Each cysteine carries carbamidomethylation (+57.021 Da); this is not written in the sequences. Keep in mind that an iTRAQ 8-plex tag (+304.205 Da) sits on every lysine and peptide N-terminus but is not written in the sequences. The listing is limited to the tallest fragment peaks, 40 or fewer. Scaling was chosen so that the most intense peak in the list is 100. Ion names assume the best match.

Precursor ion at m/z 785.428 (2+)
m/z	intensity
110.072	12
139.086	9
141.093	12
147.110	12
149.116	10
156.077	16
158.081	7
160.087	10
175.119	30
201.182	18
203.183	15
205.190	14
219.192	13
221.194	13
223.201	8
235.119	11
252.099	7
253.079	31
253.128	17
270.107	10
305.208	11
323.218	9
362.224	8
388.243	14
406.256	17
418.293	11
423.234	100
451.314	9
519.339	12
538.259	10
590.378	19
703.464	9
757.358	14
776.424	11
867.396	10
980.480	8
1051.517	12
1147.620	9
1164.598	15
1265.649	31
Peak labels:
y1 +R: 175.12
y3 +FT: 423.23
y4 +N[Deamidated]: 538.26
y7 +SQN: 867.40
y8 +L: 980.48
y9 +A: 1051.52
y10 +L: 1164.60
b1 +T: 406.26
b2 +L: 519.34
b3 +A: 590.38
b4 +L: 703.46
b8: 1147.62
prec-H2O++: 776.42
Best match: TLALSQNN[Deamidated]FTR (high, 99%)
Modified residues: deamidation on N8
Theoretical neutral mass: 1568.8465 Da
Matched intensity: 43%
Bonds covered: 7 of 10
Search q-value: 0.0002
Order not fixed by the main ion series: S5-N7, F9-T10

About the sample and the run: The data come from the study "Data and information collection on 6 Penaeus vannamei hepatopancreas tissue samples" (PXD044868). The sample material stems from Penaeus vannamei. The sample: material: hepatopancreas; treatment: white spot syndrome virus infection; time: 12 h post infection. Digestion of the proteins employed trypsin. The spectra were recorded on Q Exactive HF.